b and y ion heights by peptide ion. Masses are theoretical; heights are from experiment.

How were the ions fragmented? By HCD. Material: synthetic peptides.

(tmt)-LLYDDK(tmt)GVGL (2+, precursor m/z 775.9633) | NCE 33
343.254	94	b1
456.338	56	b2
603.860	31	b6++
619.402	19	b3
632.371	37	b7++
681.905	100	b8++
702.471	87	y5
710.416	46	b9++
734.429	60	b4
817.498	48	y6
849.456	58	b5
932.525	15	y7
1095.588	25	y8
1206.714	2	b6
1208.672	31	y9

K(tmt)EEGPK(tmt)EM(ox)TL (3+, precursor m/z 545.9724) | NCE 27
132.102	5	y1
233.150	52	y2
244.158	4	b2++
308.679	7	b3++
337.190	4	b4++
380.185	13	y3
385.716	6	b5++
482.273	48	y6++
487.308	52	b2
509.228	8	y4
510.783	73	y7++
564.345	100	b6++
575.305	11	y8++
616.350	73	b3
628.866	85	b7++
673.372	55	b4
702.384	99	b8++
752.908	17	b9++
963.538	6	y6

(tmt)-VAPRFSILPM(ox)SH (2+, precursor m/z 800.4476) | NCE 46
156.077	100	y1
243.109	34	y2
329.239	33	b1
400.276	42	b2
444.269	9	b6++
500.811	5	b7++
557.353	6	b8++
653.430	7	b4
800.498	6	b5
887.530	13	b6
1000.614	13	b7
1113.698	8	b8

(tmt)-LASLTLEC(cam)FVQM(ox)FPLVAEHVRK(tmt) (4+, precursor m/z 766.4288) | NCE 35
343.254	4	b1
376.276	10	y1
384.756	7	y4++
414.291	5	b2
426.601	4	y9+++
449.277	2	y5++
484.796	8	y6++
501.323	9	b3
532.377	2	y2
534.330	9	y7++
567.322	2	y12+++
590.872	8	y8++
614.407	21	b4
639.398	100	y9++
712.932	61	y10++
715.455	51	b5
768.504	6	y4
786.450	24	y11++
828.539	25	b6
850.479	28	y12++
897.547	3	y5
900.014	14	y13++
957.582	46	b7
968.584	10	y6
973.548	4	y14++
1053.563	2	y15++
1067.652	5	y7
1117.612	25	b8
1180.736	3	y8
1264.681	12	b9
1277.789	15	y9
1363.749	6	b10
1424.858	4	y10
1491.808	1	b11

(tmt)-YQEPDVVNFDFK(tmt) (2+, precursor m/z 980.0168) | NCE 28
376.276	18	y1
393.234	24	b1
521.292	24	b2
523.344	100	y2
638.371	11	y3
650.335	74	b3
655.353	2	y9++
747.387	2	b4
785.440	7	y4
862.414	34	b5
899.482	17	y5
961.483	14	b6
998.551	12	y6
1060.551	13	b7
1097.619	22	y7
1174.594	4	b8
1212.646	2	y8
1309.699	41	y9
1436.690	31	b10
1438.742	7	y10
1566.800	6	y11
1583.758	3	b11

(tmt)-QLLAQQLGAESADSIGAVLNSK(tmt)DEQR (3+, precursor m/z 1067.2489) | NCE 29
175.119	11	y1
303.178	27	y2
358.229	33	b1
432.220	41	y3
471.313	34	b2
496.272	6	y6++
547.247	6	y4
553.294	6	y7++
584.397	46	b3
609.836	8	y8++
655.434	38	b4
659.370	9	y9++
694.888	8	y10++
723.399	23	y11++
779.941	7	y12++
783.493	34	b5
823.457	100	y13++
880.971	7	y14++
904.505	2	y5
911.551	37	b6
916.489	7	y15++
960.005	23	y16++
991.537	10	y6
1024.635	37	b7
1060.045	10	y18++
1081.657	16	b8
1088.556	44	y19++
1105.580	17	y7
1145.098	25	y20++
1152.694	20	b9
1209.127	20	y21++
1218.664	24	y8
1273.156	18	y22++
1281.736	19	b10
1308.675	34	y23++
1317.732	14	y9
1327.250	4	b22++
1365.217	26	y24++
1368.768	5	b11
1384.763	35	b23++
1388.770	6	y10
1421.759	30	y25++
1439.806	3	b12
1445.791	38	y11
1513.314	13	b25++
1554.833	32	b13
1558.875	6	y12
1641.865	4	b14
1645.907	9	y13
1754.949	4	b15
1760.934	6	y14
1919.003	5	y16
1982.076	3	b18

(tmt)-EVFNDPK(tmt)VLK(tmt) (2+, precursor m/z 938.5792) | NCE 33
359.213	16	b1
376.276	17	y1
458.281	14	b2
489.360	8	y2
521.873	100	y5++
579.387	4	y6++
588.428	5	y3
605.350	8	b3
636.408	3	y7++
644.869	4	b7++
694.403	6	b8++
709.942	6	y8++
719.393	5	b4
750.945	8	b9++
759.476	11	y9++
834.419	79	b5
1042.739	80	y5
1157.766	3	y6
1271.809	4	y7
1288.730	3	b7
1387.799	4	b8
1418.877	7	y8
1500.883	3	b9
1517.946	3	y9

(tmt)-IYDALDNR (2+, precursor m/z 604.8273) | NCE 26
175.119	5	y1
289.162	100	y2
343.254	9	b1
404.189	1	y3
506.318	3	b2
588.310	29	y5
621.345	30	b3
692.382	5	b4
703.337	2	y6
805.466	5	b5
866.400	7	y7
920.493	59	b6
1034.536	3	b7

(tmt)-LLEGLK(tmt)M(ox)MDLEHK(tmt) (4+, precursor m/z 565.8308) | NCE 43
257.171	81	y2++
321.692	6	y3++
343.254	24	b1
376.276	100	y1
378.234	8	y4++
435.748	2	y5++
456.338	18	b2
501.268	1	y6++
513.335	57	y2
556.876	59	b6++
585.381	15	b3
630.393	5	b7++
642.402	34	b4
753.427	9	b9++
755.486	10	b5
870.488	3	y5

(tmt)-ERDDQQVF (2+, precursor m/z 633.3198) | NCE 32
166.086	9	y1
265.155	8	y2
359.213	3	b1
373.188	65	b4++
437.217	15	b5++
501.246	100	b6++
521.272	3	y4
550.780	73	b7++
630.341	8	b3
745.368	23	b4
873.426	5	b5
1001.485	13	b6

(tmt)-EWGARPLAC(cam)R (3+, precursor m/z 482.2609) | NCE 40
175.119	62	y1
308.665	8	y5++
335.150	7	y2
359.213	39	b1
386.716	2	y6++
406.187	28	y3
415.230	20	b5++
422.235	2	y7++
450.745	6	y8++
463.756	4	b6++
519.271	25	y4
520.298	17	b7++
543.785	26	y9++
545.292	21	b2
555.817	10	b8++
602.314	56	b3
616.324	100	y5
673.351	24	b4
926.505	2	b6

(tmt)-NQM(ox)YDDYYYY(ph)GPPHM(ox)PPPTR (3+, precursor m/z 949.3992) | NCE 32
175.119	9	y1
344.213	5	b1
373.219	6	y3
426.213	5	y7++
470.272	12	y4
472.272	5	b2
474.740	7	y8++
523.266	39	y9++
551.777	20	y10++
567.325	100	y5
619.307	8	b3
673.292	6	y11++
714.360	10	y6
754.823	3	y12++
782.370	5	b4
836.355	2	y13++
851.419	4	y7
897.397	8	b5
948.472	17	y8
1012.424	20	b6
1045.525	11	y9
1066.919	10	b14++
1102.546	13	y10
1140.436	5	b15++
1175.488	10	b7
1338.551	8	b8
1345.576	4	y11
1501.614	3	b9
1508.639	1	y12
1744.644	3	b10
1801.665	5	b11